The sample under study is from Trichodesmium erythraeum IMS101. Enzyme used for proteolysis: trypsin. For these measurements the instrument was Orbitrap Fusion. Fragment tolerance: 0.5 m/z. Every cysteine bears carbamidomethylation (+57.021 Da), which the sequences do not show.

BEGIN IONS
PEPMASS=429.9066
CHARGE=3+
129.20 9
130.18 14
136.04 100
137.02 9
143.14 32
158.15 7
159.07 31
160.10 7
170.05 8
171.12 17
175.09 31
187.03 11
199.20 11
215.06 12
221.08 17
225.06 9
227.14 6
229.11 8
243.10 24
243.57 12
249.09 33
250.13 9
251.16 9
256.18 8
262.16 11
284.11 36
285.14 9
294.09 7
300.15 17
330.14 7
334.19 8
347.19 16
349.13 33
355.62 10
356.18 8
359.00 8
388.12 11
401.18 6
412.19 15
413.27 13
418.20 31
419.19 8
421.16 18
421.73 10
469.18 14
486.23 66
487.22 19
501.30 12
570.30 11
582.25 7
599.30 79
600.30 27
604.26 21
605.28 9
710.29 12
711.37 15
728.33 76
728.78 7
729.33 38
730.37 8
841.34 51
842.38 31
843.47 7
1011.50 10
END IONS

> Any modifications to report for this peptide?
No, none to report.

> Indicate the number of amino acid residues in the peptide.
The peptide has 11 residues.

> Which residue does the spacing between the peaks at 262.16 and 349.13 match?
The two peaks differ by 86.97; this matches serine (S), residue mass 87.03.

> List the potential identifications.
LYGLLEIHSSR (99%)

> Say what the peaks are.
175.09: y1
262.16: y2
349.13: y3
486.23: y4
599.30: y5
300.15: y5^2
728.33: y6
841.34: y7
421.16: y7^2
1011.50: y9
334.19: b3
158.15: y1-NH3
582.25: y5-NH3
710.29: y6-H2O
355.62: y6-H2O^2
412.19: y7-H2O^2
249.09: a2
243.57: y4^2 or y6^3
136.04: imm. Y
487.22: y4+i
600.30: y5+i
842.38: y7+i

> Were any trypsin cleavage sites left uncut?
Count: 0.